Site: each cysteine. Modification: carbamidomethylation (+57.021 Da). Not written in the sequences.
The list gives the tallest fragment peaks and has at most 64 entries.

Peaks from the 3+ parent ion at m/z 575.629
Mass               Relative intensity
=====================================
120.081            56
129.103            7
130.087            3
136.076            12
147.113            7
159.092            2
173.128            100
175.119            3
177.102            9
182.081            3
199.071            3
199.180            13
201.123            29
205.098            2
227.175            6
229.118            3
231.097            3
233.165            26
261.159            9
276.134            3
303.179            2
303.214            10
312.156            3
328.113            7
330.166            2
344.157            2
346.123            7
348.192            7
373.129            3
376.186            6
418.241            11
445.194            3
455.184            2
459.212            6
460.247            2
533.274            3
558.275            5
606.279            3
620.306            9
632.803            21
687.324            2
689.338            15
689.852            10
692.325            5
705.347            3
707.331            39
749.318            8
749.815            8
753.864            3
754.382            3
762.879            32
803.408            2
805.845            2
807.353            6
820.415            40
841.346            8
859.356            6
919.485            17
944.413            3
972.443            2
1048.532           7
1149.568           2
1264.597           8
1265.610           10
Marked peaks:
120.081  immonium F
129.103  y1-H2O
130.087  y1-NH3
147.113  y1
173.128  a2
201.123  b2
229.118  internal LD
231.097  internal TE
233.165  internal LF-CO
261.159  internal LF
303.214  y2
312.156  internal LDT-H2O
328.113  internal DTE-H2O
330.166  internal LDT
346.123  internal DTE
348.192  b3
376.186  internal FLD
418.241  y3
445.194  internal DTEV
459.212  internal LDTE
460.247  y8^2+
533.274  y4
620.306  y5
632.803  y11^2+
689.338  y12^2+
707.331  y6
762.879  y13^2+
820.415  y7
919.485  y8
1048.532  y9
1149.568  y10
1264.597  y11
1265.610  y11 isotope
What it could be:
1) SLFLDTEVLSSDDRK [0.99]
Modifications: none; Monoisotopic mass: 1723.8628 Da; Bonds covered: 13 of 14; Organism: Homo sapiens; Order taken from the database: S1-L2

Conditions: The biological source of the sample is Homo sapiens. The sample: material: peripheral blood mononuclear cell nuclear extract; treatment: none (nuclear proteome); extract: nuclear extract, FASP digest; method: label-free, SAX fractionation; fraction: SAX pH 4. Fragmentation technique: HCD.